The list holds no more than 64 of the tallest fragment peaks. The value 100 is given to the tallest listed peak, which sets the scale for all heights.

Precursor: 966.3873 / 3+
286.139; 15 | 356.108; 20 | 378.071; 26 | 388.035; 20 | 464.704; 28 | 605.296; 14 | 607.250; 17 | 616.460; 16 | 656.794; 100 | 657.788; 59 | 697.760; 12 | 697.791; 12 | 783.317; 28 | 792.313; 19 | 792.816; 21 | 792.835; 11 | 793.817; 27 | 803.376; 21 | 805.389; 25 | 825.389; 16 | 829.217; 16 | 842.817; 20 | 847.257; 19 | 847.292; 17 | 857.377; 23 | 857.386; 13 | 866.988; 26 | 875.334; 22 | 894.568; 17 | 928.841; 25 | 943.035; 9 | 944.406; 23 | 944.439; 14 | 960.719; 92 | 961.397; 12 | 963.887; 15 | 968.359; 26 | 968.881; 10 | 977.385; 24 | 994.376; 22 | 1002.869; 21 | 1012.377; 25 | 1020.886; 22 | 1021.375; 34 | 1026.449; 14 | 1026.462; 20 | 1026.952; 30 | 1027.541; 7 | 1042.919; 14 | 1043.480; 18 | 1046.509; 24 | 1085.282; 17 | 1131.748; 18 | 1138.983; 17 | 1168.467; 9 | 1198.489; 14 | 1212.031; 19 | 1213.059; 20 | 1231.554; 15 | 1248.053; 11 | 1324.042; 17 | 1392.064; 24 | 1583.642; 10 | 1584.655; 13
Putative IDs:
1. Y(ph)C(cam)ADQQPENHEVDTSVSGAGC(cam)TTYK [90%]
Molecular formula: C115H174N33O49PS2 | Precursor mass error: +2.9 ppm | Intensity explained: 27% | Bonds covered: 6 of 24 | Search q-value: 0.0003 | Protein match: RAB7A-interacting MON1-CCZ1 complex subunit 1 (RIMOC1, A6NDU8) | Residues: 224-248 | Protein's organism: Homo sapiens | Neutral mass: 2896.140 Da
Interpreted peaks: 607.250 is internal PENHE, 829.217 is b6-NH3, 857.386 is y8, 944.406 is y9, 960.719 is parent-NH3^3, 968.359 is b16-H2O^2, 977.385 is b16^2, 1012.377 is b17-NH3^2, 1020.886 is b17^2, 1026.449 is y19^2, 1026.462 is y10-NH3, 1026.952 is y19^2+i, 1043.480 is y10, 1212.031 is y22^2, 1231.554 is y12

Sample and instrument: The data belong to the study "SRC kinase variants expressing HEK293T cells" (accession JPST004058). Species sampled: Homo sapiens. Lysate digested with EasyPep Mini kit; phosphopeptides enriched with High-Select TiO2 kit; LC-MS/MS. Digestion enzyme: trypsin.